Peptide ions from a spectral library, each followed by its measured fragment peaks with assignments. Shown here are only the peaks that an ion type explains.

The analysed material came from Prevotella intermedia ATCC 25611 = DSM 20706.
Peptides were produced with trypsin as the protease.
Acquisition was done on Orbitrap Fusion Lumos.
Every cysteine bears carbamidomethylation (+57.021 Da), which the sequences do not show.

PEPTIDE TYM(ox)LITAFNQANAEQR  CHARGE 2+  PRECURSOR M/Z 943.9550
120.080  7 "immonium F"
136.075  8 "immonium Y"
175.118  16 "y1"
233.132  14 "int. M(ox)L-CO"
237.123  9 "a2"
261.126  16 "int. M(ox)L"
265.118  8 "b2"
303.177  17 "y2"
311.105  8 "int. YM(ox)"
348.155  7 "b3-CH4SO"
374.211  10 "int. M(ox)LI"
412.153  41 "b3"
503.258  8 "y4"
525.238  21 "b4"
617.300  13 "y5"
688.337  12 "y6"
816.395  9 "y7"
930.438  26 "y8"
1077.507  43 "y9"
1148.544  30 "y10"
1232.570  9 "y11-NH3"
1249.591  100 "y11"
1362.675  23 "y12"
1363.676  24 "y12 M+1"
1475.761  16 "y13"
Estimated confidence: secure

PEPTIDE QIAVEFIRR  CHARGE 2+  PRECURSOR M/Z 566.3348
86.096  47 "immonium L/I"
112.086  9 "immonium R-NH3"
120.080  13 "immonium F"
175.118  37 "y1"
201.123  12 "int. VE-CO"
214.154  43 "a2"
229.118  10 "int. VE"
242.149  17 "b2"
313.186  11 "b3"
445.763  12 "y7++"
502.306  9 "y8++"
557.329  70 "precursor-H2O++"
557.823  100 "precursor-NH3++"
574.346  10 "y4-NH3"
591.372  10 "y4"
703.388  21 "y5-NH3"
720.413  10 "y5"
819.480  8 "y6"
873.491  23 "y7-NH3"
890.518  30 "y7"
957.550  10 "b8"
Estimated confidence: secure

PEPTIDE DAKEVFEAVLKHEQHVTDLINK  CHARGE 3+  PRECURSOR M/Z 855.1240
110.071  12 "immonium H"
120.080  14 "immonium F"
129.102  100 "y1-H2O"
130.086  7 "y1-NH3"
147.112  13 "y1"
159.076  8 "a2"
200.139  7 "int. AK"
244.129  10 "y2-NH3"
261.155  40 "y2"
277.118  7 "int. FE"
297.155  6 "b3-H2O"
315.166  9 "b3"
348.155  9 "int. FEA"
374.240  10 "y3"
426.198  17 "b4-H2O"
444.209  35 "b4"
447.224  9 "int. VFEA"
487.324  11 "y4"
543.277  13 "b5"
667.347  8 "y11++"
703.398  11 "y6"
939.518  8 "y8"
1011.043  18 "y17++"
1039.023  8 "b18++"
1060.575  13 "y18++"
1125.099  12 "y19++"
1196.625  7 "y10"
1333.684  13 "y11"
1461.781  7 "y12"
Estimated confidence: secure

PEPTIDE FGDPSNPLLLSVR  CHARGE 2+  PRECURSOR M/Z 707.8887
120.080  28 "immonium F"
157.096  3 "int. PS-CO"
167.081  3 "int. PS-H2O"
175.118  8 "y1"
177.102  3 "a2"
185.091  8 "int. PS"
205.096  7 "b2"
274.187  2 "y2"
281.124  8 "int. PSN-H2O"
282.108  2 "int. DPS-H2O"
299.134  13 "int. PSN"
300.118  2 "int. DPS"
320.123  16 "b3"
361.219  13 "y3"
399.265  4 "y7++"
414.162  2 "int. DPSN"
474.303  17 "y4"
486.198  3 "b5-H2O"
504.208  4 "b5"
548.329  18 "y10++"
587.387  14 "y5"
601.228  3 "b6-NH3"
618.252  7 "b6"
700.470  7 "y6"
797.524  100 "y7"
911.567  20 "y8"
998.599  21 "y9"
1095.651  32 "y10"
1210.678  4 "y11"
1267.701  5 "y12"
Estimated confidence: secure

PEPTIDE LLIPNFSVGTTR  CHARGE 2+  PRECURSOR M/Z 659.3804
120.080  15 "immonium F"
175.119  11 "y1"
199.180  39 "a2"
212.103  14 "int. PN"
227.175  55 "b2"
262.118  8 "int. NF"
434.237  9 "y4"
481.242  7 "y9-NH3++"
489.754  29 "y9++"
533.307  10 "y5"
620.335  10 "y6"
767.403  16 "y7"
881.450  16 "y8"
978.501  100 "y9"
Estimated confidence: secure